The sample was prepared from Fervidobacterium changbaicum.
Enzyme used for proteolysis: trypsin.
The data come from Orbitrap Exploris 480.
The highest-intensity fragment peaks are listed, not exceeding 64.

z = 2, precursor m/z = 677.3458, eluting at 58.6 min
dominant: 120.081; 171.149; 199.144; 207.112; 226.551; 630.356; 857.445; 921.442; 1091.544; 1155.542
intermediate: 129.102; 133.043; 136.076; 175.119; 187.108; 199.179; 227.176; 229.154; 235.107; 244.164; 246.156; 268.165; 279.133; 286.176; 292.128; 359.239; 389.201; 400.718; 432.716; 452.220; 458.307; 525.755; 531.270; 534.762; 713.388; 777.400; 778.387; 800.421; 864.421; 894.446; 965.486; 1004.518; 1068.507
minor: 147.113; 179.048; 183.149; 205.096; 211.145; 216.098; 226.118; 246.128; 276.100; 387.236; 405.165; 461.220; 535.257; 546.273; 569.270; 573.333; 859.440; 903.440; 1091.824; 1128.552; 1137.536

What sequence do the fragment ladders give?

The neutral mass calculated from the precursor m/z 677.3458 and charge 2+ is 1352.677 Da.

We read the y series from the C-terminus, starting from water plus a proton (19.018):
y1 175.119: +156.101 = R
y2 246.156: +71.037 = A
y3 359.239: +113.083 = L/I
y4 458.307: +99.068 = V
y5 573.333: +115.026 = D
y6 630.356: +57.023 = G
y8 864.421: +234.065 = perhaps M(+15.99) + S (order unknown)
y9 921.442: +57.021 = G
y10 1068.507: +147.065 = F
y11 1155.542: +87.035 = S
Step from the last y ion to MH+: 198.14 = perhaps V + V

Series: b; read from: N-terminus; start: a proton (1.007):
b2 199.144: +198.137 = perhaps V + V
b3 286.176: +87.032 = S

That gives [198.137 Da]SFG[234.065 Da]GDVLAR; these steps do not settle the rest. L is written for L/I.

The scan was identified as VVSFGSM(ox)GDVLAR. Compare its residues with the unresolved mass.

198.137 Da is VV, whose residues add up to 198.137.
234.065 Da is SM(ox), whose residues add up to 234.067.
Peptide mass: 1352.676 Da (calculated).

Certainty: 99%
Fragment ions:
120.081,imm. F
171.149,a2
175.119,y1
187.108,int VS
199.144,b2
205.096,int FG
207.112,int SF-CO
235.107,int SF
246.156,y2
268.165,b3-H2O
286.176,b3
292.128,int SFG
359.239,y3
389.201,y7++
400.718,y8-CH4SO++
432.716,y8++
452.220,y9-H2O++
458.307,y4
461.220,y9++
525.755,y10-H2O++
534.762,y10++
569.270,y11-H2O++
573.333,y5
630.356,y6
713.388,y7-CH4SO
800.421,y8-CH4SO
857.445,y9-CH4SO
864.421,y8
903.440,y9-H2O
921.442,y9
1004.518,y10-CH4SO
1068.507,y10
1091.544,y11-CH4SO
1137.536,y11-H2O
1155.542,y11